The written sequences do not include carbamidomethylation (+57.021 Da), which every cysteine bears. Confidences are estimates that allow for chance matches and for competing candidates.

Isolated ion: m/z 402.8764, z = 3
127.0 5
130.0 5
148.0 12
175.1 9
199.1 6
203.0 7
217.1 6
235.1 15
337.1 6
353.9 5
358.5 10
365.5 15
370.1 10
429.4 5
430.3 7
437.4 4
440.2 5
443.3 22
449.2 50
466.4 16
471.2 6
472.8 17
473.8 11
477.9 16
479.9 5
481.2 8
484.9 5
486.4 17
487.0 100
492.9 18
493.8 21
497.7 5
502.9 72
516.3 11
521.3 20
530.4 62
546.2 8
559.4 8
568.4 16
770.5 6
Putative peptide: AMDKASRVISE, probability 0.99
Modifications: none
Formula: C49H87N15O18S
Calculated monoisotopic mass: 1205.6074 Da
Mass error: -0.0 ppm
Share of listed intensity explained: 58%
Bond coverage: 5 of 10
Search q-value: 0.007
Protein match: Elongation factor 3 (tef3, O94489)
Position in protein: 774-784
Species: Schizosaccharomyces pombe
Precursor neutral mass: 1205.607 Da
Explained peaks:
y(1)-H2O: 130.0
y(1): 148.0
a(2): 175.1
b(2): 203.0
y(2)-H2O: 217.1
y(2): 235.1
b(8) 2+: 430.3
b(9)-H2O 2+: 477.9
b(9) 2+: 487.0
y(9)-H2O 2+: 493.8
y(9) 2+: 502.9
b(10)-H2O 2+: 521.3
b(10) 2+: 530.4
y(10)-H2O 2+: 559.4
y(10) 2+: 568.4

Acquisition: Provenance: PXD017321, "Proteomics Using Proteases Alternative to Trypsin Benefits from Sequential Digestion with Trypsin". This sample is of Schizosaccharomyces pombe OY26 origin. Recorded for this sample: strain: oy26; material: whole cell lysate; extract: in-gel digest with GluC. The proteins underwent Glu-C digestion. Mass spectrometer LTQ Orbitrap Elite, fragmentation CID. Low-resolution MS/MS; allow 0.5 m/z on fragment masses.